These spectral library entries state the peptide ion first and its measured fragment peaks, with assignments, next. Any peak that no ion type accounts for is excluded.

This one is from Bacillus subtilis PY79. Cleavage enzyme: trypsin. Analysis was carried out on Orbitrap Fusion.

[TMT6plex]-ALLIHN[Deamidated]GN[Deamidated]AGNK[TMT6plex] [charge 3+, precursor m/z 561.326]
110.072 51 imm(H)
230.171 42 cleaved tag
253.094 9 internal-HN[Deamidated]
273.213 3 a1
301.208 11 b1
310.116 3 internal-HN[Deamidated]G
376.277 17 y1
386.298 5 a2
414.293 41 b2
425.143 6 internal-HN[Deamidated]GN[Deamidated]
490.321 6 y2
499.383 9 a3
527.378 100 b3
547.343 22 y3
601.354 2 y4-NH3
612.467 7 a4
618.380 52 y4
640.462 66 b4
733.408 10 y5
749.527 3 a5
777.522 10 b5
790.429 29 y6
888.435 4 y7-NH3
892.550 8 b6
905.456 23 y7
949.571 3 b7
1042.516 9 y8
1046.587 5 b8-H2O
1064.596 10 b8
Conf.: 0.99